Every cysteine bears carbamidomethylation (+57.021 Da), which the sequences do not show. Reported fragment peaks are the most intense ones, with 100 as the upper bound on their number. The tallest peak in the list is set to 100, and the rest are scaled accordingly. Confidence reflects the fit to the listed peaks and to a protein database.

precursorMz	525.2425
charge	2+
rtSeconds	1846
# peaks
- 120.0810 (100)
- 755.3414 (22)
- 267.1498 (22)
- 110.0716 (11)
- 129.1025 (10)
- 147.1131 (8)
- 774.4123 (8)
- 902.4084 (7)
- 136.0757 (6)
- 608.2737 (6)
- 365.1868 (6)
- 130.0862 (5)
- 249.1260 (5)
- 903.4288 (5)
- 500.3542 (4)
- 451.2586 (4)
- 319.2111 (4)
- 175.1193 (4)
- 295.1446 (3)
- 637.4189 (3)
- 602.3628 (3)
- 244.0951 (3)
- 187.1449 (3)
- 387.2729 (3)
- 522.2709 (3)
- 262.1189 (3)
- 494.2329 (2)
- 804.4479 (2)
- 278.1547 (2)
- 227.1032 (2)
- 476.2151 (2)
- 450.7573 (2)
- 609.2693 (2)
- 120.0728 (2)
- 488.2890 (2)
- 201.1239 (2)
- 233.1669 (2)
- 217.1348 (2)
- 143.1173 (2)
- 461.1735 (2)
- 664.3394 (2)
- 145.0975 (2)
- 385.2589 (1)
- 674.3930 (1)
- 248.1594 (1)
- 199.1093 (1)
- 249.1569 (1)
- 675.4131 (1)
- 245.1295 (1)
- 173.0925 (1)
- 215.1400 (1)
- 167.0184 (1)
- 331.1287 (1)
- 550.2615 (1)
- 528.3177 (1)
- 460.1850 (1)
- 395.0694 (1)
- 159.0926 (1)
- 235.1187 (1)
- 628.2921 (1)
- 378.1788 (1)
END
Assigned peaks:
mz,ion
147.1131,y1
278.1547,y2
365.1868,y3
494.2329,y4
608.2737,y5
755.3414,y6
378.1788,y6++
902.4084,y7
295.1446,b2
129.1025,y1-H2O
130.0862,y1-NH3
476.2151,y4-H2O
267.1498,a2
244.0951,int NE
262.1189,int FN
331.1287,int NES
120.0810,immonium F
Matches: {"FFFNESMK": "confident"}
Chemical formula: C50H68N10O13S
Share of listed intensity explained: 66%
Cleavages seen: 7 of 7
Precursor neutral mass: 1048.470 Da
Order not fixed by the main ion series: none

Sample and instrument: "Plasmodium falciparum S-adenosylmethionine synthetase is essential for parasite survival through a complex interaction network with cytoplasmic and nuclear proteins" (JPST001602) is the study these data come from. Experimental condition: organism: Plasmodium falciparum; strain: NF54; extract: streptavidin pull-down of biotinylated proteins; method: nanoLC-MS/MS Orbitrap Exploris 480 DDA positive mode. Digestion was done with trypsin. The fragmentation method was HCD.